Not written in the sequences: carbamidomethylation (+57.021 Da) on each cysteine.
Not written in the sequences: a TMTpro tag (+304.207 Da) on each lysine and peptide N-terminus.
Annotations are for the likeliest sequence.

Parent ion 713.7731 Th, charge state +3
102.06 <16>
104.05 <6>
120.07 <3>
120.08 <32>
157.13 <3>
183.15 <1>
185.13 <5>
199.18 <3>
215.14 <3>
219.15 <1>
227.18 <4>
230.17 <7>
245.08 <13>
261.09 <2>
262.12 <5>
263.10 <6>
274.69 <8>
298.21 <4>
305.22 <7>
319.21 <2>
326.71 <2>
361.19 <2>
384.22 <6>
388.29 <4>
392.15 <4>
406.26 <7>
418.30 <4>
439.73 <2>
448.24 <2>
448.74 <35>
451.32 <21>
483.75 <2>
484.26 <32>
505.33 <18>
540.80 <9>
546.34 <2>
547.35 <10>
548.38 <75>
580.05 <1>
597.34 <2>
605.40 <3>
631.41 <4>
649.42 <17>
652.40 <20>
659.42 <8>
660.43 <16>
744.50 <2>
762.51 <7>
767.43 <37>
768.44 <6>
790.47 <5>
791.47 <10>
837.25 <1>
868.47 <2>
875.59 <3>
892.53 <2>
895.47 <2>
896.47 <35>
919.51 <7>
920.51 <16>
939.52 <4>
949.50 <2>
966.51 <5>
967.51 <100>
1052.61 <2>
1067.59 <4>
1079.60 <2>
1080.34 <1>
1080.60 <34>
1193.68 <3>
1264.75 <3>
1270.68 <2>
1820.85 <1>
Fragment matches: 102.06 (E immonium); 120.08 (F immonium); 157.13 (int. AI-CO); 185.13 (int. AI); 199.18 (int. II-CO); 215.14 (int. LT); 227.18 (int. II); 245.08 (int. DE); 263.10 (int. FD); 274.69 (y2^2+); 298.21 (int. AII); 305.22 (whole tag); 392.15 (int. FDE); 406.26 (b1); 451.32 (y1); 505.33 (b2); 548.38 (y2); 631.41 (y3-H2O); 649.42 (y3); 652.40 (b3); 744.50 (y4-H2O); 762.51 (y4); 767.43 (b4); 875.59 (y5); 896.47 (b5); 939.52 (a6); 949.50 (b6-H2O); 967.51 (b6); 1052.61 (a7); 1080.60 (b7); 1193.68 (b8)
Top hit: TVFDEAIIAILTPK
Confidence in the match: 99%
Precursor error: +5.9 ppm
Matched intensity: 67%
Bonds covered: 13 of 13
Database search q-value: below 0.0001
From protein: Rho-related GTP-binding protein RhoQ (Rhoq, Q8R527)
Taxon: Mus musculus

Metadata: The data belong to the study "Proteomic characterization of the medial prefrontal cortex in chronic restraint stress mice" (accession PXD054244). Sample origin: Mus musculus. Sample details: material: medial prefrontal cortex. Digested with trypsin. The spectra were recorded on Orbitrap Fusion Lumos.